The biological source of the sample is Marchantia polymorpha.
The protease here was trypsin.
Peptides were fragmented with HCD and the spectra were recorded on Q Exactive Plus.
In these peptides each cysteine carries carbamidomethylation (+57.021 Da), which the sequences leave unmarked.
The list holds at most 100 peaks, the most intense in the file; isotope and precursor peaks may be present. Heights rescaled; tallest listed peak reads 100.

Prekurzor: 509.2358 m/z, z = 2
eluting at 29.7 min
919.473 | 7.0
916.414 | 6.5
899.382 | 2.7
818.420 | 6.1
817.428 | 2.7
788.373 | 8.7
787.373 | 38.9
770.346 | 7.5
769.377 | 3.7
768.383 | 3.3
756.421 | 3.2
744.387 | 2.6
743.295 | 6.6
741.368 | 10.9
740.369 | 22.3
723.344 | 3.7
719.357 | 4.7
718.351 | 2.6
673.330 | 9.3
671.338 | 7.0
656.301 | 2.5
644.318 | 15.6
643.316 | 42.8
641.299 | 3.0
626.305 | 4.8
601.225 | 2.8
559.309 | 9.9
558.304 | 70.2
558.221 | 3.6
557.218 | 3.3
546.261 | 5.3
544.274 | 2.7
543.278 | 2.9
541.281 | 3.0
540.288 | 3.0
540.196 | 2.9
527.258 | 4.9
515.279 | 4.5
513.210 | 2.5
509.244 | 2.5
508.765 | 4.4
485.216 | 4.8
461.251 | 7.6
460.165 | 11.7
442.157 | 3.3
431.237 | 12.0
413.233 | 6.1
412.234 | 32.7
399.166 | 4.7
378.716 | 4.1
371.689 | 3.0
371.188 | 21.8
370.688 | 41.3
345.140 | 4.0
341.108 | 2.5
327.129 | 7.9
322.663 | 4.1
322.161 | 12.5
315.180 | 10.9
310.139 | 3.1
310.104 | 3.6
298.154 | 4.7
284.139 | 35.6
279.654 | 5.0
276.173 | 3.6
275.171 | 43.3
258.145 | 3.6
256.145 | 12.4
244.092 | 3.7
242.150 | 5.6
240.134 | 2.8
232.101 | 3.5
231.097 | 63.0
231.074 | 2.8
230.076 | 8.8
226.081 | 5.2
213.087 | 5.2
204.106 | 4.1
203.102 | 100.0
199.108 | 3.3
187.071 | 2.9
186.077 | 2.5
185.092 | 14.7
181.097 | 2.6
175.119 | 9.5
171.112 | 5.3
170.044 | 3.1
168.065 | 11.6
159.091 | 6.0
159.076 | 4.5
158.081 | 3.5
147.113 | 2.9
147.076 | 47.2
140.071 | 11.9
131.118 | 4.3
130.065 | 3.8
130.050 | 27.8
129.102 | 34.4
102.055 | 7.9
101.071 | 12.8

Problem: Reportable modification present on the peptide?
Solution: No, nothing to report.

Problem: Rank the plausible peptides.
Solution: TENDPWKQ, probability 99%

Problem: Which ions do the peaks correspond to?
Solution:
147.076  y1
275.171  y2
461.251  y3
558.304  y4
279.654  y4^2
673.330  y5
787.373  y6
916.414  y7
231.097  b2
345.140  b3
460.165  b4
557.218  b5
743.295  b6
130.050  y1-17
258.145  y2-17
540.288  y4-18
541.281  y4-17
656.301  y5-17
770.346  y6-17
899.382  y7-17
213.087  b2-18
327.129  b3-18
442.157  b4-18
540.196  b5-17
203.102  a2
226.081  internal EN-18
230.076  internal ND
244.092  internal EN
256.145  internal PW-28
284.139  internal PW
315.180  internal WK
399.166  internal DPW
412.234  internal PWK
513.210  internal NDPW
527.258  internal DPWK
101.071  Imm-Q
102.055  Imm-E
159.091  Imm-W
204.106  a2 iso1
232.101  b2 iso1
276.173  y2 iso1
413.233  internal PWK iso1
559.309  y4 iso1
788.373  y6 iso1

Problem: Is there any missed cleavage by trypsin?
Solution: missed=1; after K7.

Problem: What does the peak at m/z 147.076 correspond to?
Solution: Ion: y1. m/z: 147.076. Corresponds to the last residue (Q), charge 1+.

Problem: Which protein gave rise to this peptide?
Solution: Histidine kinase/HSP90-like ATPase domain-containing protein (Mp_5g15940, A0AAF6BIT8), residues 829 to 836.

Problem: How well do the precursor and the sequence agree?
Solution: The m/z calculates to 509.2354, so the error is +0.7 ppm.